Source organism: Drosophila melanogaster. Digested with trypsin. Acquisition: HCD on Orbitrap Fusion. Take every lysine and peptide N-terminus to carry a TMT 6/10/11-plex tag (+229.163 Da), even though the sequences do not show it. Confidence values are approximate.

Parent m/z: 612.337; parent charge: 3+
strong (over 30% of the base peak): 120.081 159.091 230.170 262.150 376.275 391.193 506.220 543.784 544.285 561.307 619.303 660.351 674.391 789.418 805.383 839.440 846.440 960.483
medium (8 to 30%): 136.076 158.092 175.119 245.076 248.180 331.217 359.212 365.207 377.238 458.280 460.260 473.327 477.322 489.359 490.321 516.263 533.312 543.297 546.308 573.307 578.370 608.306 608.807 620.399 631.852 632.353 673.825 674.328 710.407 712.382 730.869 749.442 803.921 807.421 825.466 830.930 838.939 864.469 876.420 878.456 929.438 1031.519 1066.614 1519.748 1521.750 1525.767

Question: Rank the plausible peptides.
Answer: EVDRLEDEMIK [almost certain, 99%]

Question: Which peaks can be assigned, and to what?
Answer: 230.170 intact tag, 331.217 a1, 359.212 b1, 365.207 b4 2+, 376.275 y1, 458.280 b2, 489.359 y2, 543.784 b7 2+, 544.285 b7 2+ 13C, 573.307 b3, 608.306 b8 2+, 608.807 b8 2+ 13C, 620.399 y3, 631.852 y8 2+, 632.353 y8 2+ 13C, 673.825 b9 2+, 674.328 b9 2+ 13C, 712.382 b4-NH3, 749.442 y4, 825.466 b5-NH3, 864.469 y5
Apparently also in the isolation window: ETTLDGNAWLDESR/3 at m/z 612.64, with 175.119 y1, 262.150 y2, 391.193 y3, 460.260 b2, 506.220 y4, 561.307 b3, 619.303 y5, 674.391 b4, 789.418 b5, 805.383 y6, 846.440 b6, 876.420 y7, 960.483 b7, 1031.519 b8